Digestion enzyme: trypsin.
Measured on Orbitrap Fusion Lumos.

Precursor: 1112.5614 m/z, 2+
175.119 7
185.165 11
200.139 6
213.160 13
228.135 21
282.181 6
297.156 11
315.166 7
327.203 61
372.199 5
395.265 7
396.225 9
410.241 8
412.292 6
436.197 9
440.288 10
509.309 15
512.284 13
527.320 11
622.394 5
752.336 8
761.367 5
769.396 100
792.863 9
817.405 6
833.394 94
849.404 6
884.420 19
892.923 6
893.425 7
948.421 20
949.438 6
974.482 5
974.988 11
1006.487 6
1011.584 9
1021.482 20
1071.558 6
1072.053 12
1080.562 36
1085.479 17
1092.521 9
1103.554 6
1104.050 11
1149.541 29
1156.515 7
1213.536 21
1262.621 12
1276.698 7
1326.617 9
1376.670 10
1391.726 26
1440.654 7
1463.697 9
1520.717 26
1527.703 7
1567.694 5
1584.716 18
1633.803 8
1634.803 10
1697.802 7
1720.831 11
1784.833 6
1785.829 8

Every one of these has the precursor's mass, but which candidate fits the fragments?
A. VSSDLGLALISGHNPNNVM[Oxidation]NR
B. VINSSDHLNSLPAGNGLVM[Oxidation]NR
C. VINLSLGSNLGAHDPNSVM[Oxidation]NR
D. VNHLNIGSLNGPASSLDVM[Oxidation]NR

C; VINLSLGSNLGAHDPNSVM[Oxidation]NR. Matches (b and y ions) = 2 for A, 5 for B, 24 for C and 2 for D.

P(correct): 99%
Fragment annotation:
175.119  y1
185.165  a2
200.139  internal IN-CO
213.160  b2
228.135  internal IN
297.156  internal NLS-H2O
315.166  internal NLS
327.203  b3
372.199  y3-CH4SO
412.292  a4
436.197  y3
440.288  b4
509.309  b5-H2O
527.320  b5
622.394  b6-H2O
769.396  y7-CH4SO
792.863  y15++
817.405  y16-CH4SO++
833.394  y7
849.404  y16++
884.420  y8-CH4SO
892.923  y17++
893.425  y17++ 13C
948.421  y8
974.482  y19-CH4SO++
974.988  y19-CH4SO++ 13C
1006.487  y19++
1011.584  b10
1021.482  y9-CH4SO
1080.562  prec-CH4SO++
1085.479  y9
1092.521  y10-CH4SO
1103.554  prec-H2O++
1104.050  prec-NH3++
1149.541  y11-CH4SO
1156.515  y10
1213.536  y11
1262.621  y12-CH4SO
1276.698  b13
1326.617  y12
1376.670  y13-CH4SO
1391.726  b14
1440.654  y13
1463.697  y14-CH4SO
1520.717  y15-CH4SO
1527.703  y14
1567.694  y15-NH3
1584.716  y15
1633.803  y16-CH4SO
1634.803  y16-CH4SO 13C
1697.802  y16
1720.831  y17-CH4SO
1784.833  y17
1785.829  y17 13C